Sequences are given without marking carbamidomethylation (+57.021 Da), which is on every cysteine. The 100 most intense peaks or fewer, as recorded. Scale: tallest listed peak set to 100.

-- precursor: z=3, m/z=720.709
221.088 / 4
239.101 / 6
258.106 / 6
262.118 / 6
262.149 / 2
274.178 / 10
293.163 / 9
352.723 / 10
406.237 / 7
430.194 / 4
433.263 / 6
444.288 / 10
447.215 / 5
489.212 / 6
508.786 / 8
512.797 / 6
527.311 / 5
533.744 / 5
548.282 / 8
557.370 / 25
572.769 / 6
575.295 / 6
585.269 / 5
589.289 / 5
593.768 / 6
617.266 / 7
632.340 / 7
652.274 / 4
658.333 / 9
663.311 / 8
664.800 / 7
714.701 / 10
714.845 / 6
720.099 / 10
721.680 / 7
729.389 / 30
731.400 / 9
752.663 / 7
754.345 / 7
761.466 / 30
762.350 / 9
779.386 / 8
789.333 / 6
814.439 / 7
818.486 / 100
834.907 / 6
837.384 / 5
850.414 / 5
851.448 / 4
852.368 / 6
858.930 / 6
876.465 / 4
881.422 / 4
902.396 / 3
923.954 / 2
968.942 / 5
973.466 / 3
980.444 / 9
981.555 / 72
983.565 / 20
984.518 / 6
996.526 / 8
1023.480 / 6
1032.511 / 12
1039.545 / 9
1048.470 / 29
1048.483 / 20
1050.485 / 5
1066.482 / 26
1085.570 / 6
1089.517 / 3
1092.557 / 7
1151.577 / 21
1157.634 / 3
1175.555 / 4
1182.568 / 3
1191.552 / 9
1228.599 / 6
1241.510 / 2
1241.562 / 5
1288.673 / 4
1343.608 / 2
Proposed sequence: SFKPDFGAESIYGGFLLGVR - 0.90
Mods: none
Chemical formula: C102H150N24O28
Theoretical neutral mass: 2159.1051 Da
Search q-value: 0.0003
Organism: Mus musculus
Fragment assignments: 444.288: y4 | 557.370: y5 | 352.723: y6++ | 761.466: y7 | 818.486: y8 | 981.555: y9 | 779.386: b7 | 850.414: b8 | 1066.482: b10 | 533.744: b10++ | 858.930: b16++ | 762.350: b7-NH3 | 1048.470: b10-H2O | 663.311: b12-NH3++ | 984.518: b19-H2O++ | 714.701: prec-H2O+++ | 258.106: int. GAE | 262.118: int. GGF

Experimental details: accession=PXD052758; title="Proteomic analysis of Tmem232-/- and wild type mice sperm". Organism of origin: Mus musculus. Sample details: material: sperm from caudal epididymis; time: 8 weeks old; multiplexed genotypes: Tmem232 knockout and wild type. Peptides were produced with trypsin as the protease. Instrument for these spectra: timsTOF Pro. The software merged each recognised isotope cluster into one peak at charge 1.